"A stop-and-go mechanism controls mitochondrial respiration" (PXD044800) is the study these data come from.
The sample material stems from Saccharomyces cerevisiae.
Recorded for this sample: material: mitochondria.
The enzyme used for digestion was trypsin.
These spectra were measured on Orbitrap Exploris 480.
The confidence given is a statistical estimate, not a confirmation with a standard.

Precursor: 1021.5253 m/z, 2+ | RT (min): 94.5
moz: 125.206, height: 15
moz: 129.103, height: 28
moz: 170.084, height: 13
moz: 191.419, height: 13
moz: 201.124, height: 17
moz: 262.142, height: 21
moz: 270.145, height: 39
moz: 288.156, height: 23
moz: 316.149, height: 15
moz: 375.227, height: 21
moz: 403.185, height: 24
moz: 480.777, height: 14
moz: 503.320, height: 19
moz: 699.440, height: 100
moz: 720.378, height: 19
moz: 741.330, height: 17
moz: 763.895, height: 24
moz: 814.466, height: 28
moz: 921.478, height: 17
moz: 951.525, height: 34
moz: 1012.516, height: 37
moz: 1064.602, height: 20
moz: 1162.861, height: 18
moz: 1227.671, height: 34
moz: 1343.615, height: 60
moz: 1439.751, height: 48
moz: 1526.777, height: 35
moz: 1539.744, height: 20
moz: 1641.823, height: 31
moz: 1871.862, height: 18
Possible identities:
  LSSLDSPDYLHDPVKIDK (prob. 99%)
Molecular formula: C91H144N22O31
Precursor error: -0.4 ppm
Intensity explained: 87%
Backbone bonds with an ion: 13 of 17
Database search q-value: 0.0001
Protein: D-lactate dehydrogenase [cytochrome] 1, mitochondrial (DLD1, P32891)
Position in protein: 92-109
Organism: Saccharomyces cerevisiae
Neutral mass: 2041.036 Da
Residues the ladder does not order: L1-S2, P7-D8, P13-V14, D17-K18
Peak identities:
moz: 125.206, height: 15, annotation: ?
moz: 129.103, height: 28, annotation: y1-H2O
moz: 170.084, height: 13, annotation: ?
moz: 191.419, height: 13, annotation: ?
moz: 201.124, height: 17, annotation: b2
moz: 262.142, height: 21, annotation: y2
moz: 270.145, height: 39, annotation: b3-H2O
moz: 288.156, height: 23, annotation: b3
moz: 316.149, height: 15, annotation: SLD internal
moz: 375.227, height: 21, annotation: y3
moz: 403.185, height: 24, annotation: SSLD internal
moz: 480.777, height: 14, annotation: ?
moz: 503.320, height: 19, annotation: y4
moz: 699.440, height: 100, annotation: y6
moz: 720.378, height: 19, annotation: y12(2+)
moz: 741.330, height: 17, annotation: ?
moz: 763.895, height: 24, annotation: y13(2+)
moz: 814.466, height: 28, annotation: y7
moz: 921.478, height: 17, annotation: y16(2+)
moz: 951.525, height: 34, annotation: y8
moz: 1012.516, height: 37, annotation: p-H2O(2+)
moz: 1064.602, height: 20, annotation: y9
moz: 1162.861, height: 18, annotation: ?
moz: 1227.671, height: 34, annotation: y10
moz: 1343.615, height: 60, annotation: b12
moz: 1439.751, height: 48, annotation: y12
moz: 1526.777, height: 35, annotation: y13
moz: 1539.744, height: 20, annotation: b14
moz: 1641.823, height: 31, annotation: y14
moz: 1871.862, height: 18, annotation: ?